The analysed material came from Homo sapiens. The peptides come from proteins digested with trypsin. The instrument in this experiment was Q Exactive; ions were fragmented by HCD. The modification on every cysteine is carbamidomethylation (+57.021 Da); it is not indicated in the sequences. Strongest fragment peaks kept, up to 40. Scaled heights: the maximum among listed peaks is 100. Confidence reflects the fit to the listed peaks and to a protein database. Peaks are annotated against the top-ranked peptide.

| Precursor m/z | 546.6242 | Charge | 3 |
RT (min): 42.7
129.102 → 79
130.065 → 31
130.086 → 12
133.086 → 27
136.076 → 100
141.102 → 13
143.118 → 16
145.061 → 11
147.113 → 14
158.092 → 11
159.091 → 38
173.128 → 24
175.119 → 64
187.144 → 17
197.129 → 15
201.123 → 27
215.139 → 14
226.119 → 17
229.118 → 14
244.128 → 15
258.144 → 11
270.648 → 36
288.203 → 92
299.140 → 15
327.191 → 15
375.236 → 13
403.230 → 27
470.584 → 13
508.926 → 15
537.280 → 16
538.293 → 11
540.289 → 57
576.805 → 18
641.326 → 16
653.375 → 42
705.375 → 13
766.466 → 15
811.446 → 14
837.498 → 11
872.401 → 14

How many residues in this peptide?
14 residues in total.

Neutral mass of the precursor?
From (m/z − 1.00728) × 3 we get 1636.851 Da.

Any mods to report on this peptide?
Yes (deamidation on N2 and deamidation on N12).

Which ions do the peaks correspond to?
175.119 = y1+ +R, 288.203 = y2+ +L, 403.230 = y3+ +N(deam), 540.289 = y4+ +H, 270.648 = y4++, 653.375 = y5+ +L, 327.191 = y5++, 766.466 = y6+ +L, 837.498 = y7+ +A, 576.805 = y10++ +ADE, 641.326 = y11++ +E, 705.375 = y12++ +K, 470.584 = y12+++, 508.926 = y13+++ +N(deam), 229.118 = b2+ +LN(deam), 872.401 = b8+, 158.092 = y1-NH3+, 201.123 = a2+, 244.128 = internal-N(deam)K, 258.144 = internal-KE

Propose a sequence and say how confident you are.
LN(deam)KEADEALLHN(deam)LR
Confidence: high, 95%
Also possible: -